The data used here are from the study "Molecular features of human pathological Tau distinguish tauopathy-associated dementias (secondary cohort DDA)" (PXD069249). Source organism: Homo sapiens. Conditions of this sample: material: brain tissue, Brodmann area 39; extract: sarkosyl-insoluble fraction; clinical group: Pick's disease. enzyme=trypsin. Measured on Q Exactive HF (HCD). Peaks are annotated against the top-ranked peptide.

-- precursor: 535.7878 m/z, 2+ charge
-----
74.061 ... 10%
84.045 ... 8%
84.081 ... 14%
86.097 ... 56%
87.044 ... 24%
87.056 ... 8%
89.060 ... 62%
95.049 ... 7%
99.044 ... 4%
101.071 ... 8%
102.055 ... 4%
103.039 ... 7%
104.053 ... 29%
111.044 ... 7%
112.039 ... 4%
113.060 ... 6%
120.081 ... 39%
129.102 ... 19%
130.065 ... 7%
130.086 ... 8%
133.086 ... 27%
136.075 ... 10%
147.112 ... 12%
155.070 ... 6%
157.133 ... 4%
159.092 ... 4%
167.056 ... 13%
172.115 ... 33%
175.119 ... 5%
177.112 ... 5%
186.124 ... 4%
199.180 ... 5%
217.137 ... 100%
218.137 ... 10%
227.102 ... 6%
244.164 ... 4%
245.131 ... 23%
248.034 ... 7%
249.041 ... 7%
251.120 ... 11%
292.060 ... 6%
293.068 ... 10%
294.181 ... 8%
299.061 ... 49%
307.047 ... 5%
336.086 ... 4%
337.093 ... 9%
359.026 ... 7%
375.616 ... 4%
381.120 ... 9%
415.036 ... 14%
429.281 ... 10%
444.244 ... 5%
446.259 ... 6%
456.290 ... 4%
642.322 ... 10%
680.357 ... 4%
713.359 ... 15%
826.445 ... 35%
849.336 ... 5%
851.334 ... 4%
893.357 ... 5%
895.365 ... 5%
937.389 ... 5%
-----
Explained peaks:
| m/z | ion |
|---|---|
| 147.112 | y1 |
| 294.181 | y2 |
| 642.322 | y5 |
| 713.359 | y6 |
| 826.445 | y7 |
| 245.131 | b2 |
| 129.102 | y1-H2O |
| 130.086 | y1-NH3 |
| 217.137 | a2 |
| 84.081 | immonium K-NH3 |
| 86.097 | immonium L/I |
| 87.056 | immonium N |
| 104.053 | immonium M |
| 120.081 | immonium F |
Best candidate: MILASNFFK [0.99]
Formula: C51H79N11O12S
Share of listed intensity explained: 43%
Bonds covered: 5 of 8
Observed mass: 1069.561 Da